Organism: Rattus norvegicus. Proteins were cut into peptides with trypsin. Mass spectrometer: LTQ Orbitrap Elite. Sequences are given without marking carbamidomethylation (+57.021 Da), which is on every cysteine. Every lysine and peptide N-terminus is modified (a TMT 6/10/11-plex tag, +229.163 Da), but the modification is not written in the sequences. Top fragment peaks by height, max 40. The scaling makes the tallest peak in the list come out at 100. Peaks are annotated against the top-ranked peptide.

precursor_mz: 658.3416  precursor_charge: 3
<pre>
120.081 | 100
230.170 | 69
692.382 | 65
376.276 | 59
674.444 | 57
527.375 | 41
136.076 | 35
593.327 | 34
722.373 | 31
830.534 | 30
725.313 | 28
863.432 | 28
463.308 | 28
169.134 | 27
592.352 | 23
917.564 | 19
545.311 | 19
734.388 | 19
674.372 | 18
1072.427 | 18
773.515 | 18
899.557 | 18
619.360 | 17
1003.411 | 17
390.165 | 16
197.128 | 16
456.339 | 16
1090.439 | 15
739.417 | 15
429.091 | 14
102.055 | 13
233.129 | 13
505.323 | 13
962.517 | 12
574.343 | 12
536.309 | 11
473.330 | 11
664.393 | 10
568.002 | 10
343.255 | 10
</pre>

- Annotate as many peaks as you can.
  m/z 376.276: y1
m/z 536.309: y2
m/z 593.327: y3
m/z 722.373: y4
m/z 545.311: b3
m/z 692.382: b4
m/z 674.372: b4-H2O
m/z 390.165: internal-PYE
m/z 102.055: imm E
m/z 120.081: imm F
m/z 136.076: imm Y
m/z 230.170: intact tag

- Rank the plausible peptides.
  DLSFPYEAVEGCK
Probability correct: 0.98
Not ruled out: none close

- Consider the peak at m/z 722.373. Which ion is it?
  m/z 722.373 represents y4, namely the last 4 residues (EGCK), charge 1+.

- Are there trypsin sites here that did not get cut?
  There are none.

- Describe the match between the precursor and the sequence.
  Error in ppm: +0.6 (calculated m/z 658.3412).